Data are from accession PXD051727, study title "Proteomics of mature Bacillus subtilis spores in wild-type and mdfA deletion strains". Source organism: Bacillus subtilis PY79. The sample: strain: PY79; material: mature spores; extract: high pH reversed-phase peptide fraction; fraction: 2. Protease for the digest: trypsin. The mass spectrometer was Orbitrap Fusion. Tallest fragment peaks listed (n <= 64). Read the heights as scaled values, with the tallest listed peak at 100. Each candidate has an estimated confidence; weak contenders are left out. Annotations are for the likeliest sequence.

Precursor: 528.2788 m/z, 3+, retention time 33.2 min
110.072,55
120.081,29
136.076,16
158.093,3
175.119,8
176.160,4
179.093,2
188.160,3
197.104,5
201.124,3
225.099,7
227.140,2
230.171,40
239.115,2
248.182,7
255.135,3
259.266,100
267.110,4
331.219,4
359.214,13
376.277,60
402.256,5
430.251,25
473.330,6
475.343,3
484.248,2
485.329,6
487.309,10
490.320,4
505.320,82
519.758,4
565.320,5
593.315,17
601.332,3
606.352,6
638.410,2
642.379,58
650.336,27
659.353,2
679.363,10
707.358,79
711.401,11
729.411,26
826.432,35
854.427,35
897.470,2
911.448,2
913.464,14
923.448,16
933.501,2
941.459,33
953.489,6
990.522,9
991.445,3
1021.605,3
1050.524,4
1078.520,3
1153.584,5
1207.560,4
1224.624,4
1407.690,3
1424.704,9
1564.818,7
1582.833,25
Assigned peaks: 376.277 -> y1, 505.320 -> y2, 642.379 -> y3, 729.411 -> y4, 933.501 -> y6, 990.522 -> y7, 1153.584 -> y8, 1224.624 -> y9, 359.214 -> b1, 430.251 -> b2, 593.315 -> b3, 650.336 -> b4, 707.358 -> b5, 854.427 -> b6, 941.459 -> b7, 1078.520 -> b8, 1207.560 -> b9, 487.309 -> y2-H2O, 711.401 -> y4-H2O, 923.448 -> b7-H2O, 331.219 -> a1, 402.256 -> a2, 565.320 -> a3, 679.363 -> a5, 826.432 -> a6, 913.464 -> a7, 1050.524 -> a8, 1582.833 -> p, 197.104 -> SH-CO internal, 225.099 -> SH internal, 239.115 -> HE-CO internal, 267.110 -> HE internal, 110.072 -> H immonium, 120.081 -> F immonium, 136.076 -> Y immonium, 230.171 -> cleaved tag
Ranked matches:
#1 (+229.16)-EAYGGFSHEK(+229.16) (0.99)
Theoretical neutral mass: 1581.8193 Da
Precursor mass error: -3.0 ppm
Cleavages seen: 9 of 9
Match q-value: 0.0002
Source protein: UPF0750 membrane protein YdeO (ydeO, P96672)
Protein positions: 233-242
Order not shown by the fragments: none